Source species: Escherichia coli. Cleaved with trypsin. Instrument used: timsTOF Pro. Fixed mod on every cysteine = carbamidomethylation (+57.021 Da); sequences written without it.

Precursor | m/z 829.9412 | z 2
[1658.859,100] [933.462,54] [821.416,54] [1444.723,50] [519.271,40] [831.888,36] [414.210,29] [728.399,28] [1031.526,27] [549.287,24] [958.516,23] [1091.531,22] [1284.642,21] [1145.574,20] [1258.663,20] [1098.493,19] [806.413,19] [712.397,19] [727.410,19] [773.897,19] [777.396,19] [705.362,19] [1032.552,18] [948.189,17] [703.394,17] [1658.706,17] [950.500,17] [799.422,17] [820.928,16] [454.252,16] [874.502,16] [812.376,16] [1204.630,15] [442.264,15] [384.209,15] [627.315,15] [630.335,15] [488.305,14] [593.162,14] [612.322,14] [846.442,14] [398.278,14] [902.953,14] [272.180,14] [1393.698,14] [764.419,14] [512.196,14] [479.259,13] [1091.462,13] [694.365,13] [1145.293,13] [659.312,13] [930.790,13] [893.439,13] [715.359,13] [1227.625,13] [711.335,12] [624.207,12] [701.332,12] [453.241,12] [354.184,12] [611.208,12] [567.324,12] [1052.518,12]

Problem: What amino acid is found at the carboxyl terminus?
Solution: Lysine, symbol K.

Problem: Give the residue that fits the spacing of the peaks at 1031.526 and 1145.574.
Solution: The spacing comes out at 114.048. That corresponds to asparagine (N), residue mass 114.043.

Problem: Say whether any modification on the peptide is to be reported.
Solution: None.

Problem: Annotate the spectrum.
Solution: 519.271 -> y5, 703.394 -> y7 +AL, 1031.526 -> y10 +VND, 1145.574 -> y11 +N, 1258.663 -> y12 +L, 1444.723 -> y13 +W, 727.410 -> b6, 1227.625 -> b11, 820.928 -> precursor-H2O 2+, 821.416 -> precursor-NH3 2+, 1658.859 -> precursor, 414.210 -> int WLN

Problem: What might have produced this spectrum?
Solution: LTWLNVNDALSIDGK (99%)

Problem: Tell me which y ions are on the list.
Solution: y5, y7, y10, y11, y12 and y13.

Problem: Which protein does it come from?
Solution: Inhibitor of vertebrate lysozyme (ivy, P0AD60), residues 122 to 136; number of other genes with the same peptide: 1.

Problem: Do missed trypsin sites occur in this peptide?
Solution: No missed cleavages.

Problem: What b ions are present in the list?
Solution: b6 and b11.